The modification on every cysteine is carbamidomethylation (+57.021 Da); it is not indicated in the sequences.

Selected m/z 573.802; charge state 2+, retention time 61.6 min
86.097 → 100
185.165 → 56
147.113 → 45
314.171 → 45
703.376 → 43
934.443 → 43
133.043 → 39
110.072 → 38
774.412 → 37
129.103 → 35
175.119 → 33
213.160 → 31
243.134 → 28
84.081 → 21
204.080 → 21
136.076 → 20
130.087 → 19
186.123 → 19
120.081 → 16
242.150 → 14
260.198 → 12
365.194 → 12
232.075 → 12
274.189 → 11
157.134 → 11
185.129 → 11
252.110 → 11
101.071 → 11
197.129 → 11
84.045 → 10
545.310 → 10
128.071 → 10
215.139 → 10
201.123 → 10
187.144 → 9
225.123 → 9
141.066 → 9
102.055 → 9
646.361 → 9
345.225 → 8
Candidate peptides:
1) VLCAGTAELGR	firm, 99%
Modified residues: only the fixed ones | Elemental formula: C47H83N15O16S | Share of listed intensity explained: 60% | Bond coverage: 6 of 10 | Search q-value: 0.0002 | Measured neutral mass: 1145.589 Da | Order taken from the database: V1-L2, G5-T6, A7-E8, L9-G10
Matched peaks: 84.045 is E-H2O immonium, 86.097 is L/I immonium, 102.055 is E immonium, 133.043 is C(cam) immonium, 175.119 is y1, 185.165 is a2, 204.080 is internal CA-CO, 213.160 is b2, 215.139 is internal EL-CO, 225.123 is internal EL-H2O, 232.075 is internal CA, 243.134 is internal EL, 314.171 is internal AEL, 345.225 is y3, 545.310 is y5, 703.376 is y7, 774.412 is y8, 934.443 is y9

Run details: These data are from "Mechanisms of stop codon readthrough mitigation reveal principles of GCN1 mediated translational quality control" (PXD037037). Organisms in this study: Caenorhabditis elegans and Homo sapiens. Peptides were generated by digestion with trypsin. The measurements used Q Exactive HF as the mass spectrometer and HCD for fragmentation.